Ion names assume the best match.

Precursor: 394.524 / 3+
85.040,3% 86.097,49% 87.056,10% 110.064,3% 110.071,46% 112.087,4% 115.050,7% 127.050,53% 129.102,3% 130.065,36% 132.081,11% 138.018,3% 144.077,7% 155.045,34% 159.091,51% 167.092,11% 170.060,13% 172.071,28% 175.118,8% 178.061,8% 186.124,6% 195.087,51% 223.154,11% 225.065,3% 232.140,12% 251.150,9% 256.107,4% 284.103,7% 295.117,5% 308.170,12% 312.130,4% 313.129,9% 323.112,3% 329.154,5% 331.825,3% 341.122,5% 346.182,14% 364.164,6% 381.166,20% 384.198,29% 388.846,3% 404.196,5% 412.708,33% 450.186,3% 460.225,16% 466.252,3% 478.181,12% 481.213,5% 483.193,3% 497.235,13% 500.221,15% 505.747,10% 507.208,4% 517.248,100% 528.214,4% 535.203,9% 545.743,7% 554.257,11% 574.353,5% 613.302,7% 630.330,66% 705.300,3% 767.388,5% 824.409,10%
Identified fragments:
175.12: y1 +R
232.14: y2 +G
346.18: y3 +N
460.23: y4 +N
517.25: y5 +G
630.33: y6 +I
767.39: y7 +H
384.20: y7++
824.41: y8 +G
412.71: y8++
505.75: y9++ +W
172.07: b2 +GN
329.15: y3-NH3
500.22: y5-NH3
613.30: y6-NH3
404.20: y8-NH3++
497.24: y9-NH3++
554.26: y10-NH3++
155.05: b2-NH3
341.12: b3-NH3
535.20: b5-NH3
144.08: a2
388.85: precursor-NH3+++
167.09: internal GH-CO
195.09: internal GH
223.15: internal HI-CO
251.15: internal HI
308.17: internal GHI
381.17: internal WGH
86.10: L/I immonium
87.06: N immonium
110.07: H immonium
112.09: R-NH3 immonium
159.09: W immonium
Best hit: GNWGHIGNNGR
Assignment confidence: 0.99
Next best: none
Modified residues: none
Chemical formula: C49H72N20O15
Monoisotopic mass: 1180.5486 Da
Share of listed intensity explained: 75%
Bonds covered: 9 of 10
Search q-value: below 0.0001
Neutral mass: 1180.550 Da
Residues whose order the peaks leave open: G1-N2

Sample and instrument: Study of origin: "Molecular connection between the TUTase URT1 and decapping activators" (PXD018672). Taxonomy: Arabidopsis thaliana. Digestion: trypsin.